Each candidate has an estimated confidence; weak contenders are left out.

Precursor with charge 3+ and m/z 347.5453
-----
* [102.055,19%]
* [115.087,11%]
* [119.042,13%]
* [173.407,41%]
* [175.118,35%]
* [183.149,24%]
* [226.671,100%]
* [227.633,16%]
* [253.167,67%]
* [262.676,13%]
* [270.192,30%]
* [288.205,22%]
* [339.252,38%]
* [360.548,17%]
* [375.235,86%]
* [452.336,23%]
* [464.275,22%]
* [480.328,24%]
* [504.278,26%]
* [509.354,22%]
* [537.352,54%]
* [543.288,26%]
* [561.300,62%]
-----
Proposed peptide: LRPIGESLR - high
PTMs: none
Theoretical neutral mass: 1039.6138 Da
Explained intensity: 70%
Bond coverage: 7 of 8
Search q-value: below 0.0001
Protein match: Benzoate 1,2-dioxygenase electron transfer component (benC, A0A0D8FU78)
Residues: 124-132
Protein's organism: Ferrimicrobium acidiphilum
Annotation: 102.055 (Imm-E), 175.118 (y1), 253.167 (b2-17), 270.192 (b2), 288.205 (y2), 339.252 (a3), 375.235 (y3), 452.336 (a4), 464.275 (y8^2), 480.328 (b4), 504.278 (y4), 509.354 (a5), 537.352 (b5), 543.288 (y5-18), 561.300 (y5)

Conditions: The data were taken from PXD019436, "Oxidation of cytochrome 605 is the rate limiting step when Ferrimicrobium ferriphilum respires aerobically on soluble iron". Sample organism: Ferrimicrobium acidiphilum DSM 19497. Recorded for this sample: strain: DSM 19497; material: cells. Proteins were subjected to digestion with trypsin. Setup: Orbitrap Fusion, HCD.